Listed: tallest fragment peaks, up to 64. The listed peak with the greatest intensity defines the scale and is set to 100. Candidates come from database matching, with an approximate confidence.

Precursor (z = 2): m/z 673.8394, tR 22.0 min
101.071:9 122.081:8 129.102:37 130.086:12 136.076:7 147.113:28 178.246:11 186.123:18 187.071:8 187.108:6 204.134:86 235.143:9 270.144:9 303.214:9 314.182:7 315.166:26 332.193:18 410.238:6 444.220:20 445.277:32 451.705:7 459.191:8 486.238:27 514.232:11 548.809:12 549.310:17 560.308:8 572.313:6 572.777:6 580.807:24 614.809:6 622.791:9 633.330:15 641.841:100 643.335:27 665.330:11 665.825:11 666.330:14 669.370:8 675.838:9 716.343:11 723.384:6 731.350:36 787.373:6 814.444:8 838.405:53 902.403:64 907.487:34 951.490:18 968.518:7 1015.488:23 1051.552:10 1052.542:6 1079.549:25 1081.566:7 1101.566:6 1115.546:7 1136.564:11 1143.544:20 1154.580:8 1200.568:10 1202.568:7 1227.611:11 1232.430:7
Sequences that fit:
  GETRPM[+15.9949]VDLQGK - near certain, 99%
Monoisotopic mass: 1345.6660 Da
Precursor mass error: -1.3 ppm
Intensity explained: 66%
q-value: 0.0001
Organism: Prevotella intermedia
Peak annotations:
101.071 9 immonium Q
122.081 8 unknown
129.102 37 y1-H2O+
130.086 12 y1-NH3+
136.076 7 unknown
147.113 28 y1+
178.246 11 unknown
186.123 18 y2-H2O+
187.071 8 b2+
187.108 6 y2-NH3+
204.134 86 y2+
235.143 9 unknown
270.144 9 unknown
303.214 9 unknown
314.182 7 y3-H2O+
315.166 26 y3-NH3+
332.193 18 y3+
410.238 6 unknown
444.220 20 b4+
445.277 32 y4+
451.705 7 b8++
459.191 8 PM[+15.9949]VD internal
486.238 27 unknown
514.232 11 unknown
548.809 12 y10-CH4SO++
549.310 17 y10-CH4SO++ isotope
560.308 8 y5+
572.313 6 unknown
572.777 6 unknown
580.807 24 y10++
614.809 6 unknown
622.791 9 unknown
633.330 15 unknown
641.841 100 p-CH4SO++
643.335 27 unknown
665.330 11 p-NH3++
665.825 11 unknown
666.330 14 unknown
669.370 8 unknown
675.838 9 unknown
716.343 11 unknown
723.384 6 unknown
731.350 36 unknown
787.373 6 b7+
814.444 8 unknown
838.405 53 b8-CH4SO+
902.403 64 b8+
907.487 34 unknown
951.490 18 b9-CH4SO+
968.518 7 unknown
1015.488 23 b9+
1051.552 10 unknown
1052.542 6 unknown
1079.549 25 b10-CH4SO+
1081.566 7 unknown
1101.566 6 unknown
1115.546 7 a10+
1136.564 11 b11-CH4SO+
1143.544 20 b10+
1154.580 8 unknown
1200.568 10 b11+
1202.568 7 unknown
1227.611 11 unknown
1232.430 7 unknown

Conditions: The analysed material came from Prevotella intermedia ATCC 25611 = DSM 20706. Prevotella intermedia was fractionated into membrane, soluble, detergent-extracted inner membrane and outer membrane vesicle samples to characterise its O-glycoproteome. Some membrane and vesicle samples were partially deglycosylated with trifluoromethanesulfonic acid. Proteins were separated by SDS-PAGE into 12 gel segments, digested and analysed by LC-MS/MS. Proteins were proteolysed with trypsin. Measurements were performed with Orbitrap Fusion Lumos as the instrument.